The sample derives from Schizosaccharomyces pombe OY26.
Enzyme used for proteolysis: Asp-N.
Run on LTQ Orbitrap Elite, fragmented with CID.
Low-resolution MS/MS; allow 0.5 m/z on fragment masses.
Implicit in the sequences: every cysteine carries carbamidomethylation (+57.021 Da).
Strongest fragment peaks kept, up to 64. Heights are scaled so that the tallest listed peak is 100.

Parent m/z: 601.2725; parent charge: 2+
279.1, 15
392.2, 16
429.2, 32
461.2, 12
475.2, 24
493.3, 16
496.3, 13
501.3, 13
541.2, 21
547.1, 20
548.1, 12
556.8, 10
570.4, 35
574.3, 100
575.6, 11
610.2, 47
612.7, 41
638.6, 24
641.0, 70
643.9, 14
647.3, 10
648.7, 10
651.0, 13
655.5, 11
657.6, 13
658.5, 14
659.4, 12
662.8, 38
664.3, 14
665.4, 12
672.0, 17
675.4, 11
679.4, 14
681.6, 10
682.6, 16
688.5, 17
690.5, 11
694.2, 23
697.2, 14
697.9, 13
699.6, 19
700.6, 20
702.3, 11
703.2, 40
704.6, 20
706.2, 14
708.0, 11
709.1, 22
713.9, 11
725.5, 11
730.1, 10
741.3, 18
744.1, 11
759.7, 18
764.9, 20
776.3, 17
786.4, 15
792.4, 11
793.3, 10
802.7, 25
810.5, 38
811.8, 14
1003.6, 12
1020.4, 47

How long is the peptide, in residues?
10 residues long.

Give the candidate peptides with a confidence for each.
DYLTVNENAY
Confidence: almost certain, 99%
Alternative assignments: none

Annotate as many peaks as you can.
[(279.1, "b(2)"), (392.2, "b(3)"), (475.2, "b(4)-H2O"), (493.3, "b(4)"), (496.3, "y(4)"), (574.3, "b(5)-H2O"), (610.2, "y(5)"), (706.2, "b(6)"), (709.1, "y(6)"), (810.5, "y(7)"), (1020.4, "b(9)")]

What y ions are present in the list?
y4, y5, y6 and y7.

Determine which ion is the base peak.
You are looking at b(5)-H2O at m/z 574.3, which corresponds to the first 5 residues (DYLTV), charge 1+ after loss of water.

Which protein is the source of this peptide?
Eukaryotic translation initiation factor 3 subunit D (moe1, O94236), residues 302 to 311.

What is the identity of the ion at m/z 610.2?
m/z 610.2 is assigned as y(5), that is, the last 5 residues (NENAY), charge 1+.